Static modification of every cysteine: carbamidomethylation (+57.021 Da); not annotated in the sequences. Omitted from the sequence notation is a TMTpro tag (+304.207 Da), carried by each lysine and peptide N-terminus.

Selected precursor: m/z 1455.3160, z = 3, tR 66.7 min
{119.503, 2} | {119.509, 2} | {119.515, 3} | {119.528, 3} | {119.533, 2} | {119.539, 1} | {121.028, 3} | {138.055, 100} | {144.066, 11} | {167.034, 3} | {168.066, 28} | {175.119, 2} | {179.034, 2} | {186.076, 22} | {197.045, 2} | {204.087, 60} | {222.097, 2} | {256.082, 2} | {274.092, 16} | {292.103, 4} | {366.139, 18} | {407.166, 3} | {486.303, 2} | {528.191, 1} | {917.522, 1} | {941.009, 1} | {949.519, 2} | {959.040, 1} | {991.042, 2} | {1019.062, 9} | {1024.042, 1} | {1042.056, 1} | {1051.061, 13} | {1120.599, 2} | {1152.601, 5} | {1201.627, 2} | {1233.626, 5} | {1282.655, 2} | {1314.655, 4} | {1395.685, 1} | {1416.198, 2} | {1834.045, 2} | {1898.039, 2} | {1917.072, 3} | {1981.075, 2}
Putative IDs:
  M[+15.9949]IENGSLSFLPTLR carrying about 2466 Da of N-glycan of unsettled composition	0.90
Precursor neutral mass: 4362.926 Da
Peak annotations: {"ox HexNAc fragment": 138.055, "ox HexNAc fragment": 144.066, "ox HexNAc-2H2O": 168.066, "y1": 175.119, "ox HexNAc-H2O": 186.076, "ox HexNAc": 204.087, "ox NeuAc-H2O": 274.092, "ox NeuAc": 292.103, "ox HexHexNAc": 366.139, "y4": 486.303, "ox Hex2HexNAc": 528.191, "Y0^2": 949.519, "Y1^2": 1051.061, "b8": 1152.601, "Y3^2": 1233.626, "b9-NH3": 1282.655, "Y4^2": 1314.655, "Y5^2": 1395.685, "Y0": 1898.039}

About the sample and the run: Taxonomy: Homo sapiens. Conditions of this sample: material: aortic valve leaflet; extract: guanidine HCl extract, glycopeptide enriched (HILIC-Z); multiplexed groups: control valve, noncalcified and calcified regions of diseased valve, pooled reference. Enzymatic digestion was performed using trypsin. MS2 spectra: HCD, acquired on Orbitrap Ascend.